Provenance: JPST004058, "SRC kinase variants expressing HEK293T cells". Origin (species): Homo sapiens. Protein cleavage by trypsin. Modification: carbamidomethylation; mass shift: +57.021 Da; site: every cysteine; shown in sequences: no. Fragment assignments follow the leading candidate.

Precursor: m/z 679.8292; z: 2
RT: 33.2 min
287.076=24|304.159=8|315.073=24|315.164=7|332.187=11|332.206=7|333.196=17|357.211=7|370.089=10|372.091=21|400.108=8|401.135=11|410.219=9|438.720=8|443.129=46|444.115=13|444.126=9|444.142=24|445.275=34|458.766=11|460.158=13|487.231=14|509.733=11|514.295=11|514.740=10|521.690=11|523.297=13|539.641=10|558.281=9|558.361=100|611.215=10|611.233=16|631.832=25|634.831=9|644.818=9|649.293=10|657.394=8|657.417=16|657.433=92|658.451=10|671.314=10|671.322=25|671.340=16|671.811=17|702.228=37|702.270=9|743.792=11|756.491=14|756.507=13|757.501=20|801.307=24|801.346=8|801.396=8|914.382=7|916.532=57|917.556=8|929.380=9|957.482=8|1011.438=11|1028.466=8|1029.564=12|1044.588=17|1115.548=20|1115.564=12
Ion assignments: 332.187: y3, 445.275: y4, 558.361: y5, 657.433: y6, 756.491: y7, 916.532: y8, 458.766: y8++, 1044.588: y9, 315.073: b2, 443.129: b3, 702.228: b5, 801.307: b6, 914.382: b7, 315.164: y3-NH3, 287.076: a2, 671.314: precursor-NH3++, 372.091: internal-Y[+79.9663]Q, 487.231: internal-QCVV
Proposed peptides: {"AY[+79.9663]QCVVLLQGK": "high"}
Modifications: phosphorylation on Y2
Chemical formula: C57H96N15O19PS
Monoisotopic mass: 1357.6465 Da
Precursor mass error: -2.0 ppm
Matched intensity: 50%
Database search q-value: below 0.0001
Protein match: Arginine--tRNA ligase, cytoplasmic (RARS1, P54136)
Protein's organism: Homo sapiens
Precursor neutral mass: 1357.644 Da